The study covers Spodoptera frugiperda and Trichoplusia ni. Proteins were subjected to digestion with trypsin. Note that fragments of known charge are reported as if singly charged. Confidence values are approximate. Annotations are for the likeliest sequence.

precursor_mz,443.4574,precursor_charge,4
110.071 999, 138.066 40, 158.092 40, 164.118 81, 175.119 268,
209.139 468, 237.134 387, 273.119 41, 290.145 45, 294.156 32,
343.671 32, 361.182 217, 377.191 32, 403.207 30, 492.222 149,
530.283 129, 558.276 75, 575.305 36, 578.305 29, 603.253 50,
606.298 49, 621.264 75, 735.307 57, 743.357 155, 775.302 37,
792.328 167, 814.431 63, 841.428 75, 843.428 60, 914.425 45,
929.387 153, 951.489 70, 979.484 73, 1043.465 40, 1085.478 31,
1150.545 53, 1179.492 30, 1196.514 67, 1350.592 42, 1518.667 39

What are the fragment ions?
ion	m/z
y(1)	175.119
y(2)	290.145
y(3)	361.182
y(4)	492.222
y(5)	621.264
y(6)	735.307
y(7)	792.328
y(8)	929.387
y(10)	1085.478
y(12)	1350.592
b(2)	237.134
b(5)	558.276
b(6)^2	343.671
b(7)	743.357
b(9)	979.484
b(11)	1150.545
y(1)-17	158.092
y(2)-17	273.119
y(5)-18	603.253
y(7)-17	775.302
y(11)-17	1196.514
b(4)-18	403.207
a(2)	209.139
a(5)	530.283
a(9)	951.489
GVH internal	294.156
PSHQGV internal	606.298
immonium H	110.071

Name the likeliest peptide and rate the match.
1. HVPSHQGVHGNEMADR (prob. 0.99)

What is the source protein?
Ribonuclease H1-like (LOC118263040, A0A9R0CVL9, Spodoptera frugiperda), residues 126 to 141 (shared; other genes: 1).